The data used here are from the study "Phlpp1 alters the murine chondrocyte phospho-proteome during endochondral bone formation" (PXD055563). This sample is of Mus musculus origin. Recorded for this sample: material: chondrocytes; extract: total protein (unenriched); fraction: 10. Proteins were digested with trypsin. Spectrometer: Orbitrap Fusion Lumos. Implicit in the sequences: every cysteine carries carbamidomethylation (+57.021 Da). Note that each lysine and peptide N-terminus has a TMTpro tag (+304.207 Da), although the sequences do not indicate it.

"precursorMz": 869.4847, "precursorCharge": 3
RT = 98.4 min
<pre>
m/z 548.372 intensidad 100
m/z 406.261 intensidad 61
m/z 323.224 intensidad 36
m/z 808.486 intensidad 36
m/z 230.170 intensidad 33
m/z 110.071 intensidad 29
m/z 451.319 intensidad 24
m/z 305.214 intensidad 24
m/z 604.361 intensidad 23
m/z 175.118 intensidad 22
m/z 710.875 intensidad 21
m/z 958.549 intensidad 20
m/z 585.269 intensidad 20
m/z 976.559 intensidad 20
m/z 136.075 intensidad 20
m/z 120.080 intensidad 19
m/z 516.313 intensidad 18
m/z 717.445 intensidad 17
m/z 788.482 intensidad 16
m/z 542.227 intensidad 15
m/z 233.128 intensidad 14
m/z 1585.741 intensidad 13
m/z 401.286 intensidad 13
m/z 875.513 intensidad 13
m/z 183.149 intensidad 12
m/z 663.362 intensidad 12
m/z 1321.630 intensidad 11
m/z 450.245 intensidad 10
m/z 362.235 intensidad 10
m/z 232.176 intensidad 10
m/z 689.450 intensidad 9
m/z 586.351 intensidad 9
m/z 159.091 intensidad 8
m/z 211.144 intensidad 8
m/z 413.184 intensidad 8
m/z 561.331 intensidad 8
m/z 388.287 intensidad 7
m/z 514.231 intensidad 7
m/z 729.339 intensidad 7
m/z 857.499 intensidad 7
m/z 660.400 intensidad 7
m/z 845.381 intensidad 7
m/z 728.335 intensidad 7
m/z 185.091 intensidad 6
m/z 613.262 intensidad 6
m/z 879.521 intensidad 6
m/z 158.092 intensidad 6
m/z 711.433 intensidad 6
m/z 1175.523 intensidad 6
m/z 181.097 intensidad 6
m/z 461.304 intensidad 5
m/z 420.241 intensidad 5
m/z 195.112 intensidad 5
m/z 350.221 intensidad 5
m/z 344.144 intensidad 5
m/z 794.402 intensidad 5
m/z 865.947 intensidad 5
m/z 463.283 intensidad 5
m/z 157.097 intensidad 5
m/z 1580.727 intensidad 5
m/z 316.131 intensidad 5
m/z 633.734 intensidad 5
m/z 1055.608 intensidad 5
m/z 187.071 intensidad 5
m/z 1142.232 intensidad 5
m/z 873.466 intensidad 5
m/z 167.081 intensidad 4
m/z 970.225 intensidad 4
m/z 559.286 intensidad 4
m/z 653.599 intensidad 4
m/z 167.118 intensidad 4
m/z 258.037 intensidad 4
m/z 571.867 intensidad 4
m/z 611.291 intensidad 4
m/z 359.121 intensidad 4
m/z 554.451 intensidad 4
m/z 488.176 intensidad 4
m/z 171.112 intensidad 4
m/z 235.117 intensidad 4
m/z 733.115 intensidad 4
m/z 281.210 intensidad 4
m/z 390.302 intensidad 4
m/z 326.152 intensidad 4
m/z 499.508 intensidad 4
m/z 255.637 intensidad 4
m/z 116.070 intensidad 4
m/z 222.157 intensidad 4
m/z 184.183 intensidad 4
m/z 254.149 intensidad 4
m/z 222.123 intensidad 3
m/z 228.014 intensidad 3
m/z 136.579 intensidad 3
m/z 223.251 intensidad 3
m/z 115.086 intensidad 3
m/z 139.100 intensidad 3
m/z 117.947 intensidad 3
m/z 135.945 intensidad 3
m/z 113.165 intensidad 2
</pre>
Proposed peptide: TPTLASTPIPPMSEAPYPK (prob. 99%)
Mods: only the fixed ones | Monoisotopic mass: 2605.4323 Da | Explained intensity: 46% | Source protein: Nestin (Nes, Q6P5H2) | Organism: Mus musculus | Precursor neutral mass: 2605.432 Da | Order taken from the database: P2-T3, P8-I9, P10-E14
Annotated peaks: 136.075: imm(Y); 305.214: intact tag; 316.131: PMS internal; 326.152: PPM internal; 406.261: b1; 413.184: PPMS internal; 451.319: y1; 542.227: PPMSE internal; 548.372: y2; 586.351: b3-H2O; 604.361: b3; 613.262: PPMSEA internal; 689.450: a4; 710.875: y10^2; 711.433: y3; 717.445: b4; 788.482: b5; 808.486: y4; 857.499: b6-H2O; 875.513: b6; 879.521: y5; 958.549: b7-H2O; 976.559: b7; 1055.608: b8-H2O